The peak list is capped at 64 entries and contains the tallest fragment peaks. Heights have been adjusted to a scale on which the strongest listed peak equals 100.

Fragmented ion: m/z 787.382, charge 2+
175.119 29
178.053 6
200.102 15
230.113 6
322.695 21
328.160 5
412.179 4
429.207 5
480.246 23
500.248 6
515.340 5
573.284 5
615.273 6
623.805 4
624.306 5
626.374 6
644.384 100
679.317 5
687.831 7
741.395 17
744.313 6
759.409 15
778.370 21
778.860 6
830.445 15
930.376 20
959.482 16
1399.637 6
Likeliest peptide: AQQTADEAN(deam)ERALR 0.99
Elemental formula: C62H104N22O26
Calculated monoisotopic mass: 1572.7492 Da
Intensity explained: 93%
Cleavages seen: 10 of 13
From protein: Major outer membrane lipoprotein (oprI, P11221)
Residues: 62-75
Species: Pseudomonas aeruginosa
Interpreted peaks: 175.119: y1, 200.102: b2, 230.113: int. QT, 328.160: b3, 412.179: b4-NH3, 429.207: b4, 480.246: y8^2+, 500.248: b5, 515.340: y4, 573.284: y10^2+, 615.273: b6, 623.805: y11^2+, 624.306: y11^2+ M+1, 626.374: y5-H2O, 644.384: y5, 679.317: y12-NH3^2+, 687.831: y12^2+, 741.395: y6-H2O, 744.313: b7, 759.409: y6, 778.370: precursor-H2O^2+, 778.860: precursor-NH3^2+, 830.445: y7, 930.376: b9, 959.482: y8, 1399.637: b13

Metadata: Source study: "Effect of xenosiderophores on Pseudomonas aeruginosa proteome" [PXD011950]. Derived from Pseudomonas aeruginosa PAO1. Sample conditions: strain: PAO1; material: cell lysate; medium: iron-starvation medium. Digestion: trypsin. The mass spectrometer used for acquisition was Q Exactive.